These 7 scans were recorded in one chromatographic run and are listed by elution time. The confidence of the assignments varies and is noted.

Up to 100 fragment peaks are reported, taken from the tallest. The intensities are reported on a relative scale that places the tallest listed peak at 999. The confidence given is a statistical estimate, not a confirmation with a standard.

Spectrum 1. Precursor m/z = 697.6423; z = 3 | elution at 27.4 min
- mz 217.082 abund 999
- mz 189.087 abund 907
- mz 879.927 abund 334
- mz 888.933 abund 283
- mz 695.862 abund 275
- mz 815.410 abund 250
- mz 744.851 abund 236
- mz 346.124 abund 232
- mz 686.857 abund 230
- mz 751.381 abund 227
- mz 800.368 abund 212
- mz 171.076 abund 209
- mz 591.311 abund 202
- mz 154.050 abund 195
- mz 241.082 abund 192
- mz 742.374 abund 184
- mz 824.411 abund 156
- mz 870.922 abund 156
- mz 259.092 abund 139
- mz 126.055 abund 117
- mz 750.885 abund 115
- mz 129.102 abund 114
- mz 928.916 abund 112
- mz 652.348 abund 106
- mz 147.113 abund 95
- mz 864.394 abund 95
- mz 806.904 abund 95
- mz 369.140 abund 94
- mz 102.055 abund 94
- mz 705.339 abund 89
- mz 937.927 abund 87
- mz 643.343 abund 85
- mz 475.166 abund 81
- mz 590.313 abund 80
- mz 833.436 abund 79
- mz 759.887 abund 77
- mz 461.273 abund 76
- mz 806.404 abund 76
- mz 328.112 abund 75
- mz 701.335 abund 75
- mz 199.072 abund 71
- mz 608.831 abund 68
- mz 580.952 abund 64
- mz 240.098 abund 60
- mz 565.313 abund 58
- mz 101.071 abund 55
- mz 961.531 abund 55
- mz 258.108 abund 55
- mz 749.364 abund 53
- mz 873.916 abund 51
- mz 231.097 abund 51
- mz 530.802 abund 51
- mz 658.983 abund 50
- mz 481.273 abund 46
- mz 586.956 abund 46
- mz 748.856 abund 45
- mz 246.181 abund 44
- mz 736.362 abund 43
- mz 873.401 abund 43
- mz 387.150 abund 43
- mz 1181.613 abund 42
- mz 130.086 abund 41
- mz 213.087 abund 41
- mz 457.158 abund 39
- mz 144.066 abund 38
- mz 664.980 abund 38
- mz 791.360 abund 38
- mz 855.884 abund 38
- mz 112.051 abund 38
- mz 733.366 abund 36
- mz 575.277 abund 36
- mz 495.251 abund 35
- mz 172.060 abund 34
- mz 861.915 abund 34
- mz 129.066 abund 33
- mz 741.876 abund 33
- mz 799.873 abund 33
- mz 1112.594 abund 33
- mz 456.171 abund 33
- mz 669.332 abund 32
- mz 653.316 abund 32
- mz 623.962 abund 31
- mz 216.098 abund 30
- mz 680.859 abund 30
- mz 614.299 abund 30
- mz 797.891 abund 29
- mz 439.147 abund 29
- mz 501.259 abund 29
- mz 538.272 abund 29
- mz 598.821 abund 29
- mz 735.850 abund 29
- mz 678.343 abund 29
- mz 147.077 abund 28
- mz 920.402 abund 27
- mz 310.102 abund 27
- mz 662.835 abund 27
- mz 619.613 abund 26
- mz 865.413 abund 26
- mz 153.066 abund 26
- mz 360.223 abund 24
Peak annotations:
- Q immonium, 101.071
- E immonium, 102.055
- y1-H2O, 129.102
- y1-NH3, 130.086
- y1, 147.113
- a2, 189.087
- b2-H2O, 199.072
- internal ET-H2O, 213.087
- internal QS, 216.098
- b2, 217.082
- internal ET, 231.097
- internal EQ-H2O, 240.098
- internal EE-H2O, 241.082
- y2, 246.181
- internal EQ, 258.108
- internal EE, 259.092
- b3-H2O, 328.112
- b3, 346.124
- y3, 360.223
- internal EEQ-H2O, 369.140
- internal EEQ, 387.150
- b4-H2O, 457.158
- y4, 461.273
- b4, 475.166
- y8++, 481.273
- y9++, 530.802
- y10-H3PO4++, 565.313
- y5, 590.313
- y11-H3PO4++, 608.831
- y10++, 614.299
- y12-H3PO4++, 652.348
- precursor-H3PO4+++, 664.980
- y13-H3PO4++, 695.862
- y12++, 701.335
- y6, 705.339
- y13-H2O++, 735.850
- y13++, 744.851
- y14-H3PO4++, 759.887
- y14-H2O++, 799.873
- y14-NH3++, 800.368
- y15-H3PO4++, 824.411
- y7, 833.436
- y15-H2O++, 864.394
- y15++, 873.401
- y16-H3PO4++, 888.933
- y16-H2O++, 928.916
- y16++, 937.927
- y8, 961.531
Interpretation: SEEEQSSSS[Phospho]VKKDETNVK, 95%
Modified residues: phosphorylation on S9
Elemental formula: C80H136N23O40P
Theoretical neutral mass: 2089.9053 Da
Precursor error: -0.1 ppm
Bond coverage: 15 of 17
Protein's organism: Homo sapiens
Observed mass: 2089.905 Da
Residues whose order the peaks leave open: S1-E2

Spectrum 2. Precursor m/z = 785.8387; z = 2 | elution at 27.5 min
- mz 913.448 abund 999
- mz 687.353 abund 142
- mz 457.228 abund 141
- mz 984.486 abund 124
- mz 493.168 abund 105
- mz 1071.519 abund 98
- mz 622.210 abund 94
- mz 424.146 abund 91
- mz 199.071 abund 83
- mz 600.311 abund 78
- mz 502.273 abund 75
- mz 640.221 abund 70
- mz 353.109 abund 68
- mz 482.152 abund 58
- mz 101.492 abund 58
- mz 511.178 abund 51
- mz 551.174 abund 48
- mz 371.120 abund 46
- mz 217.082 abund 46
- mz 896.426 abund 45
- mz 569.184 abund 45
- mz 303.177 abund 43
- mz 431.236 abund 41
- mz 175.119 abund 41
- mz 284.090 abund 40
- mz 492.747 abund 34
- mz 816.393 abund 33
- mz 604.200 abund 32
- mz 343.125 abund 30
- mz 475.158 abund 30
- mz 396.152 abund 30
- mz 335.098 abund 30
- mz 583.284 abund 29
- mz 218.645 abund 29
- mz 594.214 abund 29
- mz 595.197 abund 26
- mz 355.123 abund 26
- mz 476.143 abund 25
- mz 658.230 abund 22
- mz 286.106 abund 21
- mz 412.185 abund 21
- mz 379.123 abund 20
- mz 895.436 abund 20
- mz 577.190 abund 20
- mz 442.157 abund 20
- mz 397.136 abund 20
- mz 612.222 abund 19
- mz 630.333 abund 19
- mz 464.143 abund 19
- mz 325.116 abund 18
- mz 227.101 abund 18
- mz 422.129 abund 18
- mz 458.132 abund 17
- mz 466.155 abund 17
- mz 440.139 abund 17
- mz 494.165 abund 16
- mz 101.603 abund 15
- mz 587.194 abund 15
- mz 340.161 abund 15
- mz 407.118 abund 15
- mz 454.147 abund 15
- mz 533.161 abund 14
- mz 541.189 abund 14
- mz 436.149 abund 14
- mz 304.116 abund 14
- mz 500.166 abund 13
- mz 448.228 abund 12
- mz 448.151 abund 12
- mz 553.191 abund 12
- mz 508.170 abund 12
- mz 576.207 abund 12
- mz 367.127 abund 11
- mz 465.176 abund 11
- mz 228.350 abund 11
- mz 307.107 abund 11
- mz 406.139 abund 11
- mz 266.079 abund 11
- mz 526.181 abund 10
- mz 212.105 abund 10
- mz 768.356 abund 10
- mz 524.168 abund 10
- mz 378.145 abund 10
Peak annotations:
- y1, 175.119
- a2, 199.071
- internal SE, 217.082
- internal PE, 227.101
- b3-H2O, 266.079
- b3, 284.090
- internal SES-H2O, 286.106
- y2, 303.177
- internal SES, 304.116
- a4, 343.125
- b4-H2O, 353.109
- b4, 371.120
- internal PEGQ, 412.185
- y3, 431.236
- y8++, 457.228
- b5-H2O, 482.152
- y9++, 492.747
- b5, 500.166
- y4, 502.273
- b6-H2O, 569.184
- b6, 587.194
- y5, 630.333
- b7-H2O, 640.221
- b7, 658.230
- y6, 687.353
- y7, 816.393
- y8-H2O, 895.436
- y8-NH3, 896.426
- y8, 913.448
- y9, 984.486
- y10, 1071.519
Interpretation: N[Ammonia-loss]EGSESAPEGQAQQR, 70%
Observed mass: 1569.663 Da

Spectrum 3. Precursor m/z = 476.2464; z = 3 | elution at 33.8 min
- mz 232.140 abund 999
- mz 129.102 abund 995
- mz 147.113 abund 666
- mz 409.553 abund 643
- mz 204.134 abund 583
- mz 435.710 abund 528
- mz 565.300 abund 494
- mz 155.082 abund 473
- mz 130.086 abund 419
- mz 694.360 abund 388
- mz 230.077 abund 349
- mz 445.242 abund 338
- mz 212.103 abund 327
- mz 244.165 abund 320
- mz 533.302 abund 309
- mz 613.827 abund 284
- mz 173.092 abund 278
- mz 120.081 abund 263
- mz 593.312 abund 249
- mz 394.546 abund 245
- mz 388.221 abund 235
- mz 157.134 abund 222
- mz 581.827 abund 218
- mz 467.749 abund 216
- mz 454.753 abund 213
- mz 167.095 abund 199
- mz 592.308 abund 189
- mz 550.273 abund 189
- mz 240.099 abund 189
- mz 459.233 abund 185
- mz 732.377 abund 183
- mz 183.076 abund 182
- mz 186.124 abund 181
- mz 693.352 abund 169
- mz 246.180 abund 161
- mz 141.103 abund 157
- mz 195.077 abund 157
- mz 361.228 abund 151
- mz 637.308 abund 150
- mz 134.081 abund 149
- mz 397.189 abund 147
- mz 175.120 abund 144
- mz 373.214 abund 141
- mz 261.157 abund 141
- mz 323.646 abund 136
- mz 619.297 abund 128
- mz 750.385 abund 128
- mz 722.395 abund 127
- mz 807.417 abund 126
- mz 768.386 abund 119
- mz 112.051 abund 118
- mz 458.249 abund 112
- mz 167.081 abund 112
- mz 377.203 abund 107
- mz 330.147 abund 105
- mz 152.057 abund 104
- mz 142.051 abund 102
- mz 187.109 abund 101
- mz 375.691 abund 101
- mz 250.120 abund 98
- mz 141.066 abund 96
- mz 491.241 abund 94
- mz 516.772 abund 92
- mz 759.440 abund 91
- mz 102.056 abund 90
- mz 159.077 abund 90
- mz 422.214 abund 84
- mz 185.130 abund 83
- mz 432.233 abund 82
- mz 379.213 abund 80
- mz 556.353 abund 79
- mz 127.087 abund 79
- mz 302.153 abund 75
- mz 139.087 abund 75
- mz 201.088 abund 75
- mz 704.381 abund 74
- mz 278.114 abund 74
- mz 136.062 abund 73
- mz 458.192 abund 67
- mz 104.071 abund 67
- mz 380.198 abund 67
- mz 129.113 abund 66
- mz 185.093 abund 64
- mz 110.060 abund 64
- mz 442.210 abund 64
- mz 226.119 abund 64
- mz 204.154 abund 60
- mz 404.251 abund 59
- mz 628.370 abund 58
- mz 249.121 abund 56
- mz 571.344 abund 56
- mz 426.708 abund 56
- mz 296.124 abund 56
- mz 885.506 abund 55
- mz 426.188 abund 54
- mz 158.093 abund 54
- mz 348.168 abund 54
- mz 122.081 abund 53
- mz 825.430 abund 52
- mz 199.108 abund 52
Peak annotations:
- a1, 102.056
- y1-H2O, 129.102
- y1-NH3, 130.086
- y1, 147.113
- a2, 173.092
- b2-H2O, 183.076
- b2, 201.088
- y2, 246.180
- y9+++, 377.203
- y10+++, 409.553
- y8++, 516.772
- y9-CH4SO++, 533.302
- y9++, 565.300
- y5, 571.344
- y10-CH4SO++, 581.827
- y10++, 613.827
- y7, 885.506
Interpretation: EAPPM[Oxidation]E[Carbamidomethyl]KPEVVK, 35%; alternatively EAPPM[Oxidation]EKPE[Carbamidomethyl]VVK, 30%; alternatively EAPPM[Oxidation]EK[Carbamidomethyl]PEVVK, 5%
Positional isomers that this scan does not fully resolve.
Observed mass: 1425.717 Da

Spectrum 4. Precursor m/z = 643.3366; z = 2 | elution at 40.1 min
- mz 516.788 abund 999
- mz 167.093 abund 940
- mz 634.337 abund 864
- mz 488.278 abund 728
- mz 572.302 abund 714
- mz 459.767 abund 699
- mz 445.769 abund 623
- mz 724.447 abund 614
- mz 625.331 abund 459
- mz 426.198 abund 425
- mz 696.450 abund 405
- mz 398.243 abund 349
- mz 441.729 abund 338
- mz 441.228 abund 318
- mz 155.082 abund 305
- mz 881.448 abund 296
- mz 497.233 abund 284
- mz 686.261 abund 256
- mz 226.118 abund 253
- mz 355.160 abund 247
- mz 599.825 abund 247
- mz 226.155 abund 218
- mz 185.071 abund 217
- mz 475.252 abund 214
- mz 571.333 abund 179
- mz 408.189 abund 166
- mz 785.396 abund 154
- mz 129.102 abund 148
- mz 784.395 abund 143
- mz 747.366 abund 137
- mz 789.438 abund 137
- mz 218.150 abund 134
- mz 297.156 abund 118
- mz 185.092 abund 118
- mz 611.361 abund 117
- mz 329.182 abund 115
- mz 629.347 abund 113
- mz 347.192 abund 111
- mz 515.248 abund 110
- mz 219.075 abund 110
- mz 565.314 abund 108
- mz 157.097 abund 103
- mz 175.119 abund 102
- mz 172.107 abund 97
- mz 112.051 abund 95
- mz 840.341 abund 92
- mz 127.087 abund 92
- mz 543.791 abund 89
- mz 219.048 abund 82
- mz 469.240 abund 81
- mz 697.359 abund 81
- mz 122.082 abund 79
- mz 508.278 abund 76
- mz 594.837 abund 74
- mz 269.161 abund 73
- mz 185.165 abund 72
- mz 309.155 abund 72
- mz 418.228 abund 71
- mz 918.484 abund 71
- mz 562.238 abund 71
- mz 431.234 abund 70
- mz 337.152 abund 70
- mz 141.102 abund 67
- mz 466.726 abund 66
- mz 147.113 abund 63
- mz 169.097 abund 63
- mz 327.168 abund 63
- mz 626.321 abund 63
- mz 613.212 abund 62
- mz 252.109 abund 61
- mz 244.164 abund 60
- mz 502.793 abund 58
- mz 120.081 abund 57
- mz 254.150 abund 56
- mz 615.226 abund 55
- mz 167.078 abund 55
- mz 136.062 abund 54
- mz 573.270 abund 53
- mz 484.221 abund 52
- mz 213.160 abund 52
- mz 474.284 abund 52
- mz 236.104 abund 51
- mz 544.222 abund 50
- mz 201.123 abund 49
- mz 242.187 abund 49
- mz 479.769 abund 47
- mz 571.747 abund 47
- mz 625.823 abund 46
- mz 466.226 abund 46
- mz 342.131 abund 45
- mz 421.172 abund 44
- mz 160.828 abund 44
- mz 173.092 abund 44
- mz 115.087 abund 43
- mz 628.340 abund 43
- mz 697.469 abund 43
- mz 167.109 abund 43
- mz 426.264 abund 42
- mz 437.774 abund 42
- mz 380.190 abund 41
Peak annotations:
- a2, 115.087
- F immonium, 120.081
- y1, 175.119
- a4, 269.161
- b4, 297.156
- a6, 469.240
- y3, 474.284
- b6, 497.233
- y4, 571.333
- y10++, 572.302
- y5-NH3, 625.331
- precursor-H2O++, 634.337
- y6, 789.438
- y7, 918.484
Interpretation: AAPGAEFAPNK[Carbamidomethyl]R, 65%
Observed mass: 1284.659 Da

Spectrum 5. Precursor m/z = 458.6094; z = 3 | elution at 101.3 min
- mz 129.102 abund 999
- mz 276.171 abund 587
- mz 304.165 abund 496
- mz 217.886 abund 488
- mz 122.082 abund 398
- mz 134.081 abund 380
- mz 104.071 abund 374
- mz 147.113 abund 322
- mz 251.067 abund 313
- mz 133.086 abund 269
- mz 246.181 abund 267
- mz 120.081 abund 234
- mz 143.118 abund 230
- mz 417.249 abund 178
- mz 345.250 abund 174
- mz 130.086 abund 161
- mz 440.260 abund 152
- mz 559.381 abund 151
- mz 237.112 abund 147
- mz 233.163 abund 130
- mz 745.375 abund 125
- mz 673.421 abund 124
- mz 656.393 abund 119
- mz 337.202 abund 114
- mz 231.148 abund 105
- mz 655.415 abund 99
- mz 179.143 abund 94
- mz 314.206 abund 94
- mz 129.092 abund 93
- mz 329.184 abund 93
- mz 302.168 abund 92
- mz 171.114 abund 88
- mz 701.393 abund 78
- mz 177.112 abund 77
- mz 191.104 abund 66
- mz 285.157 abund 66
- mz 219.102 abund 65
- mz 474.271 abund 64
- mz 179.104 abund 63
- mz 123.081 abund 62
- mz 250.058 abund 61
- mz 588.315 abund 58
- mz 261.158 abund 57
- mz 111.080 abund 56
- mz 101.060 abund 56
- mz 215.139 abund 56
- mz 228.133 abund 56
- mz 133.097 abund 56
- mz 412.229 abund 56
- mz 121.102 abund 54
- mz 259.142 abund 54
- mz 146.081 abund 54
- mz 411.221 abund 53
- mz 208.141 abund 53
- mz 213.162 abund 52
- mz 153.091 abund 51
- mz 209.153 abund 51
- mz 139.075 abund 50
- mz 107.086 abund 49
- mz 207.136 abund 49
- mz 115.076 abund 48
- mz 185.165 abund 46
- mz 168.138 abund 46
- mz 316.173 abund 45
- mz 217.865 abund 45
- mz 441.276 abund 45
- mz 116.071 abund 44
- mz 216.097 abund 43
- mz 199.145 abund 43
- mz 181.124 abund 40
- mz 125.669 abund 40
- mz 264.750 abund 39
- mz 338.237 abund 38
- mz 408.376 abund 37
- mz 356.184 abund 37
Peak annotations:
- F immonium, 120.081
- a1, 129.102
- y1-NH3, 130.086
- internal IG-CO, 143.118
- y1, 147.113
- internal IG, 171.114
- internal LV-CO, 185.165
- internal VV, 199.145
- internal LV, 213.162
- internal TL, 215.139
- internal NT, 216.097
- internal NL, 228.133
- internal FI-CO, 233.163
- y2, 246.181
- internal FI, 261.158
- a2, 276.171
- internal IGN, 285.157
- b2, 304.165
- internal TLV, 314.206
- internal LNT, 329.184
- y3, 345.250
- b3, 417.249
- b4, 474.271
- y5, 559.381
- b5, 588.315
- y6-H2O, 655.415
- y6-NH3, 656.393
- y6, 673.421
- b6, 701.393
Interpretation: [Carbamidomethyl]-VFIGNLNTLVVK, 75%
Observed mass: 1372.806 Da

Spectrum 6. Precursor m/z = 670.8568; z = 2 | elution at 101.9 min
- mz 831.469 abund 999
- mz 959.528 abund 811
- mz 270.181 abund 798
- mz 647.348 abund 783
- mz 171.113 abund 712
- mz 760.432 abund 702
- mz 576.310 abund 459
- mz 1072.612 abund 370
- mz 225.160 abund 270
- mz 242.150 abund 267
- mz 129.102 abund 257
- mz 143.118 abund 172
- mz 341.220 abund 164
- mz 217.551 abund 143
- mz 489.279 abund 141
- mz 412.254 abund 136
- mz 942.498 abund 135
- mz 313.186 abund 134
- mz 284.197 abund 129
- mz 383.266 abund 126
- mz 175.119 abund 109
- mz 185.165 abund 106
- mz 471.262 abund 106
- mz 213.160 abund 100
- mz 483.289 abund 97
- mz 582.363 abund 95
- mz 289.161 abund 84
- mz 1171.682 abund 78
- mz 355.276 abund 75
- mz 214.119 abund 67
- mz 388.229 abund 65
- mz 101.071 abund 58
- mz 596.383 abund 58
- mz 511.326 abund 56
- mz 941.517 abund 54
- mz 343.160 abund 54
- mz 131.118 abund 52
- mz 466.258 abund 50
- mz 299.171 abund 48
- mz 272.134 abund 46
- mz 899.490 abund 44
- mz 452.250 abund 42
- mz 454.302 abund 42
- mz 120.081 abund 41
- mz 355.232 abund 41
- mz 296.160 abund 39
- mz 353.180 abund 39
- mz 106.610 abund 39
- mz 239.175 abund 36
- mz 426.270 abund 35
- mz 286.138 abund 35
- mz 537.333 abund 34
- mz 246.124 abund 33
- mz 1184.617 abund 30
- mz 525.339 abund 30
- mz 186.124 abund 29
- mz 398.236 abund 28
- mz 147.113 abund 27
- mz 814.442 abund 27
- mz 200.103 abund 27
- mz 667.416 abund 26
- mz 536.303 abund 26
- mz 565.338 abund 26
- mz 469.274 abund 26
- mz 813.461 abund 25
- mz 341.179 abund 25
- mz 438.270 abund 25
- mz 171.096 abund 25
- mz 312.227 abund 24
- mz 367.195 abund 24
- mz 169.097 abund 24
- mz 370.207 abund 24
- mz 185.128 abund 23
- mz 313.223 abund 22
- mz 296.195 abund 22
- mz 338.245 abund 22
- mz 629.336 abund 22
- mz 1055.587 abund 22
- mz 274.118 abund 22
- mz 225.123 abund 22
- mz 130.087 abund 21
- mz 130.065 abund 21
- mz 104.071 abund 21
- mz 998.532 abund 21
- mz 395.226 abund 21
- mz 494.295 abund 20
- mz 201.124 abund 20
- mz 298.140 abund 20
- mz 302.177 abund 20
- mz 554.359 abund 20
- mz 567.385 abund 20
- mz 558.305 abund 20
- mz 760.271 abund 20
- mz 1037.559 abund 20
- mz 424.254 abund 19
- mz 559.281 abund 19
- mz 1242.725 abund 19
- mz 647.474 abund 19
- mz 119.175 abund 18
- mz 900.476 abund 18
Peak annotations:
- F immonium, 120.081
- a1, 129.102
- y1-NH3, 130.087
- y1, 147.113
- a2, 186.124
- b2, 214.119
- b3, 343.160
- y4, 536.303
- y7, 899.490
- y10, 1184.617
Interpretation: [Carbamidomethyl]-VGEVTYVELFK, 30%
Observed mass: 1339.699 Da

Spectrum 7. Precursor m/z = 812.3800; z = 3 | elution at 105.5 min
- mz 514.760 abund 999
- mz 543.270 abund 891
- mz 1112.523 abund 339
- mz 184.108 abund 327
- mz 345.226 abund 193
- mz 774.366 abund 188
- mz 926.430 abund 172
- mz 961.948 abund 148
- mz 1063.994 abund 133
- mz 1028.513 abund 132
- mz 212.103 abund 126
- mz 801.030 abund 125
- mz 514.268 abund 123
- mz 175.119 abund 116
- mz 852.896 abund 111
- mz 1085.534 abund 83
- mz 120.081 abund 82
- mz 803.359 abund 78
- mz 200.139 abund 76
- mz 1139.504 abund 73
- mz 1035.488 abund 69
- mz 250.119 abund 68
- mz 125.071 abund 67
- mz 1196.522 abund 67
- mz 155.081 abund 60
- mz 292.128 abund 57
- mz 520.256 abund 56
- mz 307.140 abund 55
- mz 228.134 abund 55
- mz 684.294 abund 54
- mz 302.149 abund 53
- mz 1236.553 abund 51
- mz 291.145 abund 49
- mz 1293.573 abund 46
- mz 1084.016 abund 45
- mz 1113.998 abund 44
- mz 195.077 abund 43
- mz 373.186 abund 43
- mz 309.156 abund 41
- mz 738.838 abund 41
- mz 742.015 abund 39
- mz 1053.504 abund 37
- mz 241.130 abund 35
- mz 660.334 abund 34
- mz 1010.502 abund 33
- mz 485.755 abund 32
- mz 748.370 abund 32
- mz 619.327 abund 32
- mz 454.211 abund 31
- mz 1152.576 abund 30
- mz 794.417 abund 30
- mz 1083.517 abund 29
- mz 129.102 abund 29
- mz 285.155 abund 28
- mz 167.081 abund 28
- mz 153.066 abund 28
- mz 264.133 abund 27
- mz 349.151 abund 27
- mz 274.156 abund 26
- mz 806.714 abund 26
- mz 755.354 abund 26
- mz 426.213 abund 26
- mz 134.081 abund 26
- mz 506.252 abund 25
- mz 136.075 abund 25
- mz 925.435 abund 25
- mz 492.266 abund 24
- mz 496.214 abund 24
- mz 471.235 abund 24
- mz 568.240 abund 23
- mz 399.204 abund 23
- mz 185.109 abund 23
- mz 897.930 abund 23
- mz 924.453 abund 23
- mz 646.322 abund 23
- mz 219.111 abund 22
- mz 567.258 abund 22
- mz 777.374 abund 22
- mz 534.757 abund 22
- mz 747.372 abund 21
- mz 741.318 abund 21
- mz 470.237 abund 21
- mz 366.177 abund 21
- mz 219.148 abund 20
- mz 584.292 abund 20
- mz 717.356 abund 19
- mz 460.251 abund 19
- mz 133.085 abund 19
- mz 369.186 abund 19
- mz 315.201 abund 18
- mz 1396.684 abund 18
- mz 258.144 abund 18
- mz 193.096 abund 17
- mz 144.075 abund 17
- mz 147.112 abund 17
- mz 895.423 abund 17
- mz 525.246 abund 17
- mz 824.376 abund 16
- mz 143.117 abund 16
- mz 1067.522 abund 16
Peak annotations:
- F immonium, 120.081
- internal PG, 155.081
- y1, 175.119
- a2, 184.108
- a2 M+1, 185.109
- b2-NH3, 195.077
- b2, 212.103
- internal FA, 219.111
- b3-H2O, 291.145
- b3-NH3, 292.128
- internal PGF, 302.149
- b3, 309.156
- y3, 345.226
- b4-NH3, 349.151
- b4, 366.177
- internal DPR, 369.186
- internal PGFA, 373.186
- internal PPGF, 399.204
- y4, 460.251
- internal PPGFA, 470.237
- b5-NH3, 496.214
- internal PGFAF, 520.256
- y9-NH3++, 534.757
- y9++, 543.270
- b6-NH3, 567.258
- internal PGFAFV, 619.327
- y5, 646.322
- y6, 717.356
- y12++, 738.838
- internal PRDAE[Carbamidomethyl]D, 741.318
- y19+++, 742.015
- y20+++, 774.366
- y13++, 803.359
- precursor-NH3+++, 806.714
- y14++, 852.896
- b16++, 895.423
- y15++, 926.430
- y16++, 961.948
- y17++, 1035.488
- y18++, 1063.994
- y9-H2O, 1067.522
- y9, 1085.534
- y19++, 1112.523
Interpretation: NPPGFAFVEFEDPRDAE[Carbamidomethyl]DAVR, 50%; alternatively NPPGFAFVEFE[Carbamidomethyl]DPRDAEDAVR, 10%; alternatively NPPGFAFVEFED[Carbamidomethyl]PRDAEDAVR, 5%
Positional isomers that this scan does not fully resolve.
Observed mass: 2434.118 Da

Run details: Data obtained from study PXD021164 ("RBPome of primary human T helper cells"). The analysed material came from Homo sapiens. Sample details: material: CD4+ T helper cells (TH0 culture); treatment: UV crosslinking; extract: oligo-dT RNA interactome capture eluate, RNase treated. Digest: trypsin. MS/MS on Q Exactive HF, fragmentation by HCD.